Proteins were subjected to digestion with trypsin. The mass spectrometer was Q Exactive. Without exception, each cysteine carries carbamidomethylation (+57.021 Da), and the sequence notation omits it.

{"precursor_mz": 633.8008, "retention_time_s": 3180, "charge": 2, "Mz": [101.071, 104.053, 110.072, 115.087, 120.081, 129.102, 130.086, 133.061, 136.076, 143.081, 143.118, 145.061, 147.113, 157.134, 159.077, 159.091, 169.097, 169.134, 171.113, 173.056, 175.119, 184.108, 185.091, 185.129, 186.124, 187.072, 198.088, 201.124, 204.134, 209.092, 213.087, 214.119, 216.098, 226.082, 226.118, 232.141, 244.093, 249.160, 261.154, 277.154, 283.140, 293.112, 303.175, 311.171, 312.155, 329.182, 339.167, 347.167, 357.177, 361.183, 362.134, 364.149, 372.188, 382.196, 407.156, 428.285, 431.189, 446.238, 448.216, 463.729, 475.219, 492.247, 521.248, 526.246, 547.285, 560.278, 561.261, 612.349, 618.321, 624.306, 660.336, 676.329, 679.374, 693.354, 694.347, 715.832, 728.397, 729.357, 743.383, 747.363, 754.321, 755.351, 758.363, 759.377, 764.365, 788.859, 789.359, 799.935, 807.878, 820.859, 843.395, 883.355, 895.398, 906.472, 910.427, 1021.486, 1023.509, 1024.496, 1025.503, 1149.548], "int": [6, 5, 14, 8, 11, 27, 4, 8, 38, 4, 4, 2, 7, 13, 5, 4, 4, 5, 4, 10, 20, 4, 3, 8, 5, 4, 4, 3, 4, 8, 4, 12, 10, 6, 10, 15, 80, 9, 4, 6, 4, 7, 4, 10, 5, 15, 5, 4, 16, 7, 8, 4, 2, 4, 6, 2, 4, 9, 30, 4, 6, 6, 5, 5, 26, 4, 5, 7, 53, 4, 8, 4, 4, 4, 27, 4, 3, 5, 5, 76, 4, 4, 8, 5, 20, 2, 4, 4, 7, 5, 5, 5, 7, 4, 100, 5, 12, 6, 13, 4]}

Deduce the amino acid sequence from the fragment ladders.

Precursor record: m/z 633.8008 | charge 2+ | neutral mass 1265.587 Da.

y ladder as read from the C-terminus, with water plus a proton (19.018) as the base:
y1 175.119: +156.101 = R
y2 232.141: +57.022 = G
y3 361.183: +129.042 = E
y4 448.216: +87.033 = S
y5 547.285: +99.069 = V
y6 618.321: +71.036 = A
y7 747.363: +129.042 = E
y8 910.427: +163.064 = Y
y9 1023.509: +113.082 = L/I
From: last y ion; to: whole peptide (MH+); difference: 243.09 = a mass that would fit D + Q, or E + N, or G + W

b series read N-terminus first; origin at a proton (1.007):
b2 173.056: +172.049 = a mass that would fit D + G
b3 244.093: +71.037 = A
b4 357.177: +113.084 = L/I

The steps fix [172.049]ALYEAVSEGR, where a mass stands for residues that they leave open. Mass does not tell L from I, so L stands for either.

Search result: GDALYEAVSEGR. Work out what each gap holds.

GD weighs 172.048, for the gap of 172.049.
Whole peptide: calculated 1265.589 Da, measured 1265.587.

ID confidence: 99%
Fragment ions: y8 at 910.427 | b3 at 244.093 | y7 at 747.363 | y6 at 618.321 | imm. Y at 136.076 | y4 at 448.216 | y5 at 547.285 | y1 at 175.119 | b4 at 357.177 | a4 at 329.182 | y2 at 232.141 | internal-AL-CO at 157.134 | y9 at 1023.509 | a3 at 216.098 | b2 at 173.056 | internal-LY-CO at 249.160 | internal-AL at 185.129 | internal-YE at 293.112 | y3 at 361.183 | internal-LY at 277.154 | b3-H2O at 226.082 | internal-DA-CO at 159.077 | y7-H2O at 729.357 | b4-H2O at 339.167 | internal-YEA at 364.149 | internal-AV-CO at 143.118 | internal-AV at 171.113 | internal-DA at 187.072 | y4-NH3 at 431.189 | a2 at 145.061